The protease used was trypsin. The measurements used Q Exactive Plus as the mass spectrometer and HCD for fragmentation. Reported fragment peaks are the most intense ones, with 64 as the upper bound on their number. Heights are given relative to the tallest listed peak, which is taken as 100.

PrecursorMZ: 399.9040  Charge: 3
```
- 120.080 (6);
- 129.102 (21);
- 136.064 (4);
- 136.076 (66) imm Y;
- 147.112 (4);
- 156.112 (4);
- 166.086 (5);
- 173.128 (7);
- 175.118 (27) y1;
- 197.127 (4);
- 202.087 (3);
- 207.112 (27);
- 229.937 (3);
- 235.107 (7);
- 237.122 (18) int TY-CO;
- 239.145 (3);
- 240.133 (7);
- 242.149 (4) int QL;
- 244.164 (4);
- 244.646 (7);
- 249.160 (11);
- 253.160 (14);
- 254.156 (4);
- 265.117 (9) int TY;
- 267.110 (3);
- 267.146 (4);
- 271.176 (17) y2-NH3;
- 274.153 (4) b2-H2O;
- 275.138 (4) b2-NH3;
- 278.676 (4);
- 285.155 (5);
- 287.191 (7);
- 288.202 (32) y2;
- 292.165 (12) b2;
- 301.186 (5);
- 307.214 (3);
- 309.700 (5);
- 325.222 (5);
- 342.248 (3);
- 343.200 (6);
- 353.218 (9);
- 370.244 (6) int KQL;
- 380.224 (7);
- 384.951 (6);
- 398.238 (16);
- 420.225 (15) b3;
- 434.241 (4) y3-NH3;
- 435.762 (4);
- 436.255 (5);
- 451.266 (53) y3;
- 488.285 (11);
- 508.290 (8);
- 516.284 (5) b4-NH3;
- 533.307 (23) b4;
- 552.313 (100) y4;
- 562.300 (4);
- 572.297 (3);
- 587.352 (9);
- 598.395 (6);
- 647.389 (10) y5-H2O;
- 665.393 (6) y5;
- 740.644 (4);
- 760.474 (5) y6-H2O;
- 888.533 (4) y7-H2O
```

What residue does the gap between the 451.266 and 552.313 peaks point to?
gap=101.047; residue=threonine (T); residue mass=101.048

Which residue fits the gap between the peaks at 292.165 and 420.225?
The difference is 128.060, which corresponds to glutamine (Q), residue mass 128.059.

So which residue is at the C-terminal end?
R, arginine.

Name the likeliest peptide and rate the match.
1) YKQLLTYIR, probability 0.99

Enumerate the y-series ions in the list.
y1, y2, y3, y4 and y5.

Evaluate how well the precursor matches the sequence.
The deviation from the calculated m/z of 399.9045 is -1.3 ppm.

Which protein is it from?
COP9 signalosome complex subunit 2 (COPS2, P61201), residues 92 to 100.

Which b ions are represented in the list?
b2, b3 and b4.